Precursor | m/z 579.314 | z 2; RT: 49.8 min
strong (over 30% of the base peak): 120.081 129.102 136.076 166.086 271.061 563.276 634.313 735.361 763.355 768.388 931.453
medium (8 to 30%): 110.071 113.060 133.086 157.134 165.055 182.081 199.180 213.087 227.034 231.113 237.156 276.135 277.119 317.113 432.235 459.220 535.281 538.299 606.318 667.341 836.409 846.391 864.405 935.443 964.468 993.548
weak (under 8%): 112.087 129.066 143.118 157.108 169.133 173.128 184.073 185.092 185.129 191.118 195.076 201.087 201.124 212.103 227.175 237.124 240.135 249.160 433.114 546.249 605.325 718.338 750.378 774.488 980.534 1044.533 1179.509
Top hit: LLYTEVTRY
Match confidence: 0.99
Other candidates: none in contention
Elemental formula: C54H84N12O16 | Theoretical neutral mass: 1156.6128 Da | Intensity explained: 20% | Bonds covered: 6 of 8 | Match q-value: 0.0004 | Measured neutral mass: 1156.613 Da
Fragment matches:
ion	m/z
imm. Y	136.076
y7	931.453
y6	768.388
a2	199.180
y5	667.341
y1	182.081
y4	538.299
b2	227.175
y8	1044.533
y6-H2O	750.378
imm. R-NH3	112.087
Likely also present: RQFMAETQF [z=2] - y1 166.086, b3 432.235, b4 563.276, b5 634.313, b6 763.355, b7 864.405

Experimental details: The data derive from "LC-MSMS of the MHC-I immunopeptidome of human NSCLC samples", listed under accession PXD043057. Organism: Homo sapiens. Sample conditions: material: lung tumor tissue; clinical group: non-small cell lung carcinoma; extract: MHC class I immunoprecipitation (W6/32), eluted peptides. There was no protease digestion in this experiment. Run on orbitrap.